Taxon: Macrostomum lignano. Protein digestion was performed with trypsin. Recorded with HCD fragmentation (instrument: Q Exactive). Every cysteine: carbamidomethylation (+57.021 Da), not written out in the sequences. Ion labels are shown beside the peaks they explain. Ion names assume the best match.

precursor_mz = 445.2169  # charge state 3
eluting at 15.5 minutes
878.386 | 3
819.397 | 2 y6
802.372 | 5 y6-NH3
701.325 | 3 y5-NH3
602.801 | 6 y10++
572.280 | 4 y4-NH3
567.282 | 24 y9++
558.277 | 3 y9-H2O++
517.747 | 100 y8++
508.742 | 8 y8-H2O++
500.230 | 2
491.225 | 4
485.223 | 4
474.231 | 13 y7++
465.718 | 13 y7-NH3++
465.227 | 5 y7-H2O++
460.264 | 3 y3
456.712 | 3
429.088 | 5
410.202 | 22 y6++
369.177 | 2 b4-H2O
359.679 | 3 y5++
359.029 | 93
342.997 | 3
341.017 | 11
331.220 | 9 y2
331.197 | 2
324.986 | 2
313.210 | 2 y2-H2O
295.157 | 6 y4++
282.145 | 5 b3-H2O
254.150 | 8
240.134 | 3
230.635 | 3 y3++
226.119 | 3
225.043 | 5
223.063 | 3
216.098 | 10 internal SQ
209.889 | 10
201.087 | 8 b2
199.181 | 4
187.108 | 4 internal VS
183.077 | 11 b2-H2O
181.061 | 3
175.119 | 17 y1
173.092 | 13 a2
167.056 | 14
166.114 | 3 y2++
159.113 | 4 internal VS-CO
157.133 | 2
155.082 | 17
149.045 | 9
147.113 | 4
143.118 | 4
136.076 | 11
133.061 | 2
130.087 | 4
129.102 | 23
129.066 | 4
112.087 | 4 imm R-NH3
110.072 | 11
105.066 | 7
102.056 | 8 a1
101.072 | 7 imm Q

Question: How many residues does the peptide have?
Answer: The peptide has 11 residues.

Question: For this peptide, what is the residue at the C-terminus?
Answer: Arginine (R).

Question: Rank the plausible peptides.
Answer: EAVSQTEEERR (0.99)

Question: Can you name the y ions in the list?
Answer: y1, y2, y3, y4, y5, y6, y7, y8, y9 and y10.